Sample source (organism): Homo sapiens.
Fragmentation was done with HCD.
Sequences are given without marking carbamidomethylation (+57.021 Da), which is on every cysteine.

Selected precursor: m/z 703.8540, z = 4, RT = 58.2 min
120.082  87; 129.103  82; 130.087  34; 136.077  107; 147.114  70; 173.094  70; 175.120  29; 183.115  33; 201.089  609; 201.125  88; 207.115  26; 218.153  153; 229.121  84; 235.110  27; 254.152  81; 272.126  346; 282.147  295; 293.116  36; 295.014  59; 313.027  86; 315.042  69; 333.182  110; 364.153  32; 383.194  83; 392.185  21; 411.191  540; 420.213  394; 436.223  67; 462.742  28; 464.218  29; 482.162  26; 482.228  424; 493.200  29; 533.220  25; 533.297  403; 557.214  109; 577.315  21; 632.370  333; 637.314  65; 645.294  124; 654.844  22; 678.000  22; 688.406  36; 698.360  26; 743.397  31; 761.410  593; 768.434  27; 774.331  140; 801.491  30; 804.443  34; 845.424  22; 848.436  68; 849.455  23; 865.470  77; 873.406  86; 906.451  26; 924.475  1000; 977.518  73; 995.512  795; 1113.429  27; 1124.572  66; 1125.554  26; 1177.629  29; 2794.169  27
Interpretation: EN(deam)KEEAERKFKQVAEAYEVLSDAK
Confidence: 55%
Alternatives: ENKEEAERKFKQVAEAYEVLSDAK selected as M+1, 20%; ENKEEAERKFKQ(deam)VAEAYEVLSDAK, 10%
Organism: Homo sapiens
Fragment annotation under the best match:
120.082  87 <imm. F>; 129.103  82 <y1-H2O>; 130.087  34 <y1-NH3>; 136.077  107 <imm. Y>; 147.114  70 <y1>; 173.094  70 <internal EA-CO>; 175.120  29 <unassigned>; 183.115  33 <unassigned>; 201.089  609 <internal EA>; 201.125  88 <y2-NH3>; 207.115  26 <internal AY-CO>; 218.153  153 <y2>; 229.121  84 <internal EV>; 235.110  27 <internal AY>; 254.152  81 <unassigned>; 272.126  346 <internal AEA>; 282.147  295 <unassigned>; 293.116  36 <internal YE>; 295.014  59 <unassigned>; 313.027  86 <unassigned>; 315.042  69 <unassigned>; 333.182  110 <y3>; 364.153  32 <internal EAY>; 383.194  83 <unassigned>; 392.185  21 <internal YEV>; 411.191  540 <unassigned>; 420.213  394 <y4>; 436.223  67 <unassigned>; 462.742  28 <y8++>; 464.218  29 <unassigned>; 482.162  26 <unassigned>; 482.228  424 <unassigned>; 493.200  29 <internal EAYE>; 533.220  25 <unassigned>; 533.297  403 <y5>; 557.214  109 <unassigned>; 577.315  21 <unassigned>; 632.370  333 <y6>; 637.314  65 <unassigned>; 645.294  124 <unassigned>; 654.844  22 <unassigned>; 678.000  22 <unassigned>; 688.406  36 <unassigned>; 698.360  26 <unassigned>; 743.397  31 <y7-H2O>; 761.410  593 <y7>; 768.434  27 <unassigned>; 774.331  140 <unassigned>; 801.491  30 <unassigned>; 804.443  34 <unassigned>; 845.424  22 <unassigned>; 848.436  68 <unassigned>; 849.455  23 <y15++>; 865.470  77 <unassigned>; 873.406  86 <unassigned>; 906.451  26 <unassigned>; 924.475  1000 <y8>; 977.518  73 <unassigned>; 995.512  795 <y9>; 1113.429  27 <unassigned>; 1124.572  66 <unassigned>; 1125.554  26 <unassigned>; 1177.629  29 <unassigned>; 2794.169  27 <unassigned>